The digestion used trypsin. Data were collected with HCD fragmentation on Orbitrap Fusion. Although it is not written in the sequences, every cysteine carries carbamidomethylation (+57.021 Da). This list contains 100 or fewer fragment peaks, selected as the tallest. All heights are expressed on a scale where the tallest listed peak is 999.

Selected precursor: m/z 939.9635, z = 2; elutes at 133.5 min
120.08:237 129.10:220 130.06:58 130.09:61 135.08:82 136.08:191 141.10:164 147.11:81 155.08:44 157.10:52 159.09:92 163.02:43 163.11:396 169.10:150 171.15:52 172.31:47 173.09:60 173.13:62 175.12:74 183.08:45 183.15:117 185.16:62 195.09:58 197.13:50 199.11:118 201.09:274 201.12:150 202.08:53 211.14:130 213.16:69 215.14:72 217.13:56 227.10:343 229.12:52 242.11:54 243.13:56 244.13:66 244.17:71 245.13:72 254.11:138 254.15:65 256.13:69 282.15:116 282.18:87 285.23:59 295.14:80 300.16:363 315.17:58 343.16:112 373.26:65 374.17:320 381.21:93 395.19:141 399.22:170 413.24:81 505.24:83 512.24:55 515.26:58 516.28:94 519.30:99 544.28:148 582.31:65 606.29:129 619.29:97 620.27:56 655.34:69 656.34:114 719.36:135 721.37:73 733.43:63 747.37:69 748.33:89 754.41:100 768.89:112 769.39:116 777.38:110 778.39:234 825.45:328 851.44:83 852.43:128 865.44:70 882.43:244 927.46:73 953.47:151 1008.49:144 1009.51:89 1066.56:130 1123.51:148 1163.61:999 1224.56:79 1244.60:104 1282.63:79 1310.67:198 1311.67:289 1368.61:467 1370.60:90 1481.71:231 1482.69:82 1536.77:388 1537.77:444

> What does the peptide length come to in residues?
Its length is 17 residues.

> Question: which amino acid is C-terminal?
The residue is arginine (R).

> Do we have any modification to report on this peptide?
The answer is no.

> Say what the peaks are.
[(175.12, "y1+"), (505.24, "y4+"), (606.29, "y5+"), (719.36, "y6+"), (882.43, "y7+"), (953.47, "y8+"), (1066.56, "y9+"), (1163.61, "y10+"), (582.31, "y10++"), (1310.67, "y11+"), (1536.77, "y13+"), (768.89, "y13++"), (343.16, "b4+"), (254.11, "b3-H2O+"), (244.13, "a3+"), (315.17, "a4+"), (256.13, "int. SPA"), (282.18, "int. PLA"), (374.17, "int. PEF"), (395.19, "int. PAPE"), (655.34, "int. PEFPLA"), (120.08, "imm. F"), (136.08, "imm. Y"), (769.39, "y13++ 13C"), (1311.67, "y11+ 13C"), (1537.77, "y13+ 13C")]

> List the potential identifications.
- SSPAPEFPLAYLTSENR - 99%

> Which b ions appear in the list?
b4.

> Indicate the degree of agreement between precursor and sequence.
We calculate m/z 939.9652, so the error is -1.9 ppm.

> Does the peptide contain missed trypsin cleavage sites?
Missed cleavages: none.